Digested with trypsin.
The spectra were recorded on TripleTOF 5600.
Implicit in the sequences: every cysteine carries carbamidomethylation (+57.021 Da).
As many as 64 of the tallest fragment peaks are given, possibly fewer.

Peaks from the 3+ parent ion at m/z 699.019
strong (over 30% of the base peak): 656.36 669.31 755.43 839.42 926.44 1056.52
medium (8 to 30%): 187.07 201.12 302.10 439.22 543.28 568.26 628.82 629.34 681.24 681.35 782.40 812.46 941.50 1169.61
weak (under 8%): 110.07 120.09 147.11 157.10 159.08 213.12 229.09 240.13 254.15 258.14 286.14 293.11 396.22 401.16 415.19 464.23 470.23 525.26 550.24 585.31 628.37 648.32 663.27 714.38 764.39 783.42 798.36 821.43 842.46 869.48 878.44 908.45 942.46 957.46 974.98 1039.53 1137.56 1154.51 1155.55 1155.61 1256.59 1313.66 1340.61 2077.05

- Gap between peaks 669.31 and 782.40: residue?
  The peaks are 113.09 apart, matching leucine or isoleucine (L/I) with residue mass 113.08.

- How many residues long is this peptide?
  Residues: 19.

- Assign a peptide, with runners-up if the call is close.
  KGVEEIVGEDLSGLTEYEK (confident)

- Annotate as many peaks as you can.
  147.11 [y1] | 159.08 [int. GE-CO] | 187.07 [int. GE] | 201.12 [int. LS] | 258.14 [y2-H2O] | 286.14 [int. GVE] | 302.10 [int. GED] | 415.19 [int. GVEE] | 439.22 [y3] | 525.26 [b5-H2O] | 543.28 [b5] | 550.24 [y4-H2O] | 568.26 [y4] | 585.31 [b11²⁺] | 628.37 [a6] | 628.82 [b12²⁺] | 648.32 [b13-H2O²⁺] | 656.36 [b6] | 669.31 [y5] | 755.43 [b7] | 764.39 [b15²⁺] | 782.40 [y6] | 812.46 [b8] | 839.42 [y7] | 908.45 [y8-H2O] | 926.44 [y8] | 941.50 [b9] | 974.98 [b18²⁺] | 1039.53 [y9] | 1056.52 [b10] | 1169.61 [b11] | 1313.66 [b13] | 1340.61 [y12]

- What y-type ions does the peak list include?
  y1, y3, y4, y5, y6, y7, y8, y9 and y12.

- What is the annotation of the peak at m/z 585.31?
  m/z 585.31 is labelled b11²⁺, which refers to the first 11 residues (KGVEEIVGEDL), charge 2+.

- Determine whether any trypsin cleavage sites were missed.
  1 missed: after K1.

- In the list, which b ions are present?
  b5, b6, b7, b8, b9, b10, b11, b12, b13, b15 and b18.